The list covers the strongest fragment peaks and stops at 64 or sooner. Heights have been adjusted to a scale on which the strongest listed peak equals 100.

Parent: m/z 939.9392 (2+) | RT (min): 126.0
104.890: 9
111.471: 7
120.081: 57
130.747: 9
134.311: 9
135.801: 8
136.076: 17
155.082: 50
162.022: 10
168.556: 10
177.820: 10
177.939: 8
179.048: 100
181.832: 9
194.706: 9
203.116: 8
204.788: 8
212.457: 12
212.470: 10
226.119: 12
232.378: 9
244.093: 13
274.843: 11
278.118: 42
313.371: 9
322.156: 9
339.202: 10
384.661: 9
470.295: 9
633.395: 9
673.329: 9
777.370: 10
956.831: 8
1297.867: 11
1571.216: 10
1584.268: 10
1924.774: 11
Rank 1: GPVTDVAYSHDGAFLAVC(cam)
Estimated probability: 60%
Ions assigned: imm(F) (120.081), imm(Y) (136.076), b2 (155.082), y1 (179.048), int. DGA (244.093), y2 (278.118)

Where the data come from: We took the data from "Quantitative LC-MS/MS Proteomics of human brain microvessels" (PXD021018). Species of origin: Homo sapiens. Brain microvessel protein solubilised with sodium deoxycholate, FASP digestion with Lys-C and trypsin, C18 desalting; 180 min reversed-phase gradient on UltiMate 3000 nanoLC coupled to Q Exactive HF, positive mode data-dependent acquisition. Experimental condition: material: brain microvessels; extract: tryptic peptides (FASP). Peptides were produced with trypsin as the protease. These are HCD spectra acquired on Q Exactive HF.